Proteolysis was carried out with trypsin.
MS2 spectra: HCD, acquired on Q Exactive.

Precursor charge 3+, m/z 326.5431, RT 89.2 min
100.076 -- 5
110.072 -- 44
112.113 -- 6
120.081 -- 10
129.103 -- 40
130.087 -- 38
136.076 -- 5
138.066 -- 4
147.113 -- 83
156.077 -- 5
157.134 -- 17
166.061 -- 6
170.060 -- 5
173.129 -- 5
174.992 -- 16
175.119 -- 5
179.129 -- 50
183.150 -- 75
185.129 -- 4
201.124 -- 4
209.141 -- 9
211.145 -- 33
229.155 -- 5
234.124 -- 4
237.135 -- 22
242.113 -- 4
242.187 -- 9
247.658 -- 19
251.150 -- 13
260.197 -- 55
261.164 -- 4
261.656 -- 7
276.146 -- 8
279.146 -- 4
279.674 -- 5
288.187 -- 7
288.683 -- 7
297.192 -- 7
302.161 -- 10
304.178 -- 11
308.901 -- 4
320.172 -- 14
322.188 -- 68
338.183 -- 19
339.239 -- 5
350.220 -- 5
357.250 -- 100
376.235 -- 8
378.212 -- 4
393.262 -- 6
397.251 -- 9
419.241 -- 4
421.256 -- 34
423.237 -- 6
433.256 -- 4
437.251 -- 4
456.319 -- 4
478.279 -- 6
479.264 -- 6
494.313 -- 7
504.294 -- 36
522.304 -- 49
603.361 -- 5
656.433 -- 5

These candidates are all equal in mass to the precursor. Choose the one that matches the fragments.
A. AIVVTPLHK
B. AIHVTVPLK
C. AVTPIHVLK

B.

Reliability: firm
Fragment assignments: y1 147.113; y2 260.197; y3 357.250; y3²⁺ 179.129; y4 456.319; y6 656.433; y7²⁺ 397.251; b2 185.129; b3 322.188; b4 421.256; b5 522.304; b5²⁺ 261.656; y1-H2O 129.103; y1-NH3 130.087; y2-H2O 242.187; y3-H2O 339.239; b3-H2O 304.178; b5-H2O 504.294; b6-H2O 603.361; a2 157.134; a4 393.262; a5 494.313; int. VT-CO 173.129; int. PL-CO 183.150; int. VT 201.124; int. HV-CO 209.141; int. PL 211.145; int. HV 237.135; int. IH 251.150; int. HVT-H2O 320.172; int. HVT 338.183; int. IHV 350.220; int. HVTV 437.251; imm(H) 110.072